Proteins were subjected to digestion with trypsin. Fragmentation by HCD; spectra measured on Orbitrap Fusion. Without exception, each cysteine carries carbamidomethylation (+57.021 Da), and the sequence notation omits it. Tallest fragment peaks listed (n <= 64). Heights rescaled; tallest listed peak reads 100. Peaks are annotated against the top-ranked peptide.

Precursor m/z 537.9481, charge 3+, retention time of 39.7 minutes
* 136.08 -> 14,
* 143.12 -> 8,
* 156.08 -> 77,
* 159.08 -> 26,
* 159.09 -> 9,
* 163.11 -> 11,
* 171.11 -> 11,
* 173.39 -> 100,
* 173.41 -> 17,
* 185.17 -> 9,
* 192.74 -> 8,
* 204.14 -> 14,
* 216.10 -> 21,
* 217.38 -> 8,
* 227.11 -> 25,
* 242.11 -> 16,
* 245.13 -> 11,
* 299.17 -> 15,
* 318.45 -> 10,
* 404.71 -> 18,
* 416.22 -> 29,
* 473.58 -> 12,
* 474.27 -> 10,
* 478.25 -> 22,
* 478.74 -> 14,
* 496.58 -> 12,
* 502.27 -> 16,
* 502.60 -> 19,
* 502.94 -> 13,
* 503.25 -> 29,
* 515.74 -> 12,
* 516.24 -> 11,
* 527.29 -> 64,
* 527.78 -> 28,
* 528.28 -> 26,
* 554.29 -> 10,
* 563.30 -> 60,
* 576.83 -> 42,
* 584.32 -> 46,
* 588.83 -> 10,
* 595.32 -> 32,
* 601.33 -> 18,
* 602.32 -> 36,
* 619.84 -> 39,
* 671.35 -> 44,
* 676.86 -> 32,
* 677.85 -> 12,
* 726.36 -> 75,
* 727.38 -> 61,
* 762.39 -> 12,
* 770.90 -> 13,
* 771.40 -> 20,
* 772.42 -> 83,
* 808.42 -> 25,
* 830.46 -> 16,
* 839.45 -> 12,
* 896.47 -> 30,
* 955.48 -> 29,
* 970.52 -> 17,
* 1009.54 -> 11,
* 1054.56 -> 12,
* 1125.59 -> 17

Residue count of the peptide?
It contains 15 residues.

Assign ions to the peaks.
{"156.08": "y1", "159.08": "b2", "227.11": "y2", "242.11": "b3-18", "299.17": "internal NLA", "404.71": "y7(2+)", "416.22": "internal STNL", "478.25": "y8(2+)", "527.78": "y9(2+)", "554.29": "b11-18(2+)", "563.30": "b11(2+)", "584.32": "y5", "619.84": "y11(2+)", "671.35": "y6", "676.86": "y12(2+)", "727.38": "y13(2+)", "762.39": "y14-17(2+)", "770.90": "y14(2+)", "771.40": "y14(2+) M+1", "808.42": "y7", "955.48": "y8", "1054.56": "y9", "1125.59": "b11"}

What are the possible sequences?
1) ASTNLAVFHSPFLAH: 0.99

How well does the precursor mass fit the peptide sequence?
m/z calculated: 537.9475. Resulting error: +1.2 ppm.